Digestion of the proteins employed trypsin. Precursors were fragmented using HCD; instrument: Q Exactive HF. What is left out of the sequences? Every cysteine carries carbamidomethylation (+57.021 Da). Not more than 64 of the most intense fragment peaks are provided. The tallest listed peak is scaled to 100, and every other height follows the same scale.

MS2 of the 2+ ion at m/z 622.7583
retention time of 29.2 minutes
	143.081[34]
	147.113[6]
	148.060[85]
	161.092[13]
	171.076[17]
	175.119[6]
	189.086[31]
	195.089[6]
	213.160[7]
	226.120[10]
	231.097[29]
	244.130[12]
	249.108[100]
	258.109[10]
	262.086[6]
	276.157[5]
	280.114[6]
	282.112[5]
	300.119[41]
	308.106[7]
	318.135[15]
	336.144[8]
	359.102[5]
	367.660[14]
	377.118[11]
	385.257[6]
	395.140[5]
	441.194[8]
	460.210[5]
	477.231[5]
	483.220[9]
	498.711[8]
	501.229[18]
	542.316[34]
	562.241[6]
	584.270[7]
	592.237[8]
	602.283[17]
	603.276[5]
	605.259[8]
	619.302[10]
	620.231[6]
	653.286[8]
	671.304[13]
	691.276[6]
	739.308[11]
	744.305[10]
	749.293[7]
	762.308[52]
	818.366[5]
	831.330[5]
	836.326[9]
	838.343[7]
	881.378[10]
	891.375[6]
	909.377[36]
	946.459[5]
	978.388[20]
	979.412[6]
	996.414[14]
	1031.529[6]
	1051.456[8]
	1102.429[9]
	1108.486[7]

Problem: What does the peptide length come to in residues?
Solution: The peptide has 11 residues.

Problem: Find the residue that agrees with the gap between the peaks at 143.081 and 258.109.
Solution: A difference of 115.028 is observed; it matches aspartate (D), residue mass 115.027.

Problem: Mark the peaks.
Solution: y1 (148.060), y2 (249.108), y3 (336.144), y9 (1102.429), b2 (143.081), b3 (258.109), b5 (501.229), b6 (602.283), b7 (762.308), b8 (909.377), b9 (996.414), b9++ (498.711), y2-H2O (231.097), y3-H2O (318.135), b5-H2O (483.220), b6-H2O (584.270), b7-H2O (744.305), b8-H2O (891.375), b9-H2O (978.388), a8 (881.378), int. ST-CO (161.092), int. ST-H2O (171.076), int. ST (189.086), int. DK (244.130), int. TC (262.086), int. CF (308.106), int. CFS (395.140)

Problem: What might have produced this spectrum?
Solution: AADKDTCFSTE
Match confidence: 0.99
Other possibilities: none